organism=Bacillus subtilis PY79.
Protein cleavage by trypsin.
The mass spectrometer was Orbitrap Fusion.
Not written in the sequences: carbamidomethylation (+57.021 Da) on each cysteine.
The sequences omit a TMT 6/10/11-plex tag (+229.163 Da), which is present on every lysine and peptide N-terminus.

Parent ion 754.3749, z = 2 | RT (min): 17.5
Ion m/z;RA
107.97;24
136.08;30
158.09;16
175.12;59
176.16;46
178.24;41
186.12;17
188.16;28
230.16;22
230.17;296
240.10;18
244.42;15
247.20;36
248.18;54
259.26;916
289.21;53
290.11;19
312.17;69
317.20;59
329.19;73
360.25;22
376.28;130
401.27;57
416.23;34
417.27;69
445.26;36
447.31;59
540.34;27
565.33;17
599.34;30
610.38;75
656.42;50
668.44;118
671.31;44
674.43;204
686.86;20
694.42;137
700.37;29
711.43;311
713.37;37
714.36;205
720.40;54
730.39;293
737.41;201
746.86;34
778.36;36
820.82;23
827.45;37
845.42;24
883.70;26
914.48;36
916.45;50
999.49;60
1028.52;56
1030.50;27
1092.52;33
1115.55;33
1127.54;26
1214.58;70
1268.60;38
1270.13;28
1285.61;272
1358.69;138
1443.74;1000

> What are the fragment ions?
y1-NH3 158.09 | y1 175.12 | whole tag 230.17 | a1 289.21 | y3-NH3 312.17 | b1 317.20 | y3 329.19 | y4 416.23 | a2 417.27 | b2 445.26 | b4-CH4SO 599.34 | b5-CH4SO 714.36 | y7 730.39 | b5 778.36 | b6-CH4SO 827.45 | y8 845.42 | b7-CH4SO 914.48 | y9 916.45 | y10-CH4SO 999.49 | b8-CH4SO 1028.52 | b8 1092.52 | b9-CH4SO 1115.55 | y11-CH4SO 1127.54

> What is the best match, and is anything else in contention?
SQM(ox)ADLSNSPGR (near certain)

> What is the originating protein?
Probable cytosol aminopeptidase (pepA, O32106), residues 424 to 435.

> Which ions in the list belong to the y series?
y1, y3, y4, y7, y8 and y9.